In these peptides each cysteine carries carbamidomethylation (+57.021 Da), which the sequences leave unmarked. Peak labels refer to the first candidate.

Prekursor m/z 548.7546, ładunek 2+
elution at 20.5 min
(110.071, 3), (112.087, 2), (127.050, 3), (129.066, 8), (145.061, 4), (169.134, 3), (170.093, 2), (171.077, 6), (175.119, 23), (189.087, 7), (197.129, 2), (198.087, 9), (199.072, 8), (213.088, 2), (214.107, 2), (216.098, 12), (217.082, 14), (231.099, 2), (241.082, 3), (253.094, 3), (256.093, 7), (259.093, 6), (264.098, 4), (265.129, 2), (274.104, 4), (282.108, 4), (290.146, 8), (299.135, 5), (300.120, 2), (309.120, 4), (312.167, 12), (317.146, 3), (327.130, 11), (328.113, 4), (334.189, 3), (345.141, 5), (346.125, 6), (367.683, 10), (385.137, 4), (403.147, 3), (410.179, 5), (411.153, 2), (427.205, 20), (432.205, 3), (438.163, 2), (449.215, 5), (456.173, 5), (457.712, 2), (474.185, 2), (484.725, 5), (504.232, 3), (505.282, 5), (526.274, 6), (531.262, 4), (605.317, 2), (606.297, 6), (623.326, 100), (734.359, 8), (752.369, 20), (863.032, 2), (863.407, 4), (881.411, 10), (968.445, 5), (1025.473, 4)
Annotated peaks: y1 +R (175.119), y2 +D (290.146), y3 +H (427.205), y4 +V (526.274), y5 +P (623.326), y5++ (312.167), y6 +E (752.369), y7 +E (881.411), y8 +S (968.445), y8++ (484.725), y9 +G (1025.473), b2 +AG (129.066), b3 +S (216.098), b4 +E (345.141), b5 +E (474.185), y3-NH3 (410.179), y5-H2O (605.317), y5-NH3 (606.297), y6-H2O (734.359), y6-H2O++ (367.683), y7-H2O (863.407), y7-H2O++ (432.205), y9-H2O++ (504.232), b3-H2O (198.087), b4-H2O (327.130), b5-H2O (456.173), a4 (317.146), internal-GS-H2O (127.050), internal-GS (145.061), internal-PV-CO (169.134), internal-SE-CO (189.087), internal-PV (197.129), internal-SE-H2O (199.072), internal-SE (217.082), internal-EE-CO (231.099), internal-EE-H2O (241.082), internal-HD (253.094), internal-GSE-H2O (256.093), internal-EE (259.093), internal-GSE (274.104), internal-SEE-H2O (328.113), internal-PVH (334.189), internal-SEE (346.125), internal-GSEE (403.147), internal-PVHD (449.215), Imm-H (110.071), Imm-R-NH3 (112.087)
Suggested sequence: AGSEEPVHDR (99%)
Mods: none
Formula: C44H69N15O18
Precursor mass error: +0.1 ppm
Intensity explained: 88%
Backbone bonds with an ion: 9 of 9
Neutral mass: 1095.495 Da
Residues whose order the peaks leave open: none

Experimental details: Derived from Homo sapiens. The sample: clinical group: histologically normal; time: adult; material: frontal cortex; extract: basic reversed-phase peptide fractionation; method: basic reversed-phase fractionation, LTQ Orbitrap Elite; fraction: 09. Spectra were acquired by HCD fragmentation.